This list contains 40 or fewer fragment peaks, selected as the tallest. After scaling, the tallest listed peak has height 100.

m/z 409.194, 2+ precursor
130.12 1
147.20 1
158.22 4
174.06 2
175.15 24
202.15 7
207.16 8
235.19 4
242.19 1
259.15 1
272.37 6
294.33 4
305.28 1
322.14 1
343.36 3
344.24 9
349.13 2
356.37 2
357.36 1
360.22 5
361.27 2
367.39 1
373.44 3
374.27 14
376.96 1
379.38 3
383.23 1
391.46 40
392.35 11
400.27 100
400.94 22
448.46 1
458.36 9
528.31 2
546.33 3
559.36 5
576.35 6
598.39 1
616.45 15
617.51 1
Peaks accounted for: 175.15 (y1 +R), 272.37 (y2 +P), 458.36 (y4 +GE), 559.36 (y5 +T), 616.45 (y6 +G), 202.15 (b2 +NS), 360.22 (b4 +GT), 546.33 (b6 +GE), 158.22 (y1-NH3), 174.06 (a2), 400.27 (p-H2O^2), 361.27 (b4 13C), 617.51 (y6 13C)
Best candidate: NSGTGEPR, 99%
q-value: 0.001
Residues the ladder does not order: N1-S2, G5-E6

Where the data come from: The material is from Magallana gigas. Conditions of this sample: material: gill mitochondria. Digestion was done with trypsin. Fragmentation used: CID. Fragments were measured at unit resolution, so match them within 0.5 m/z.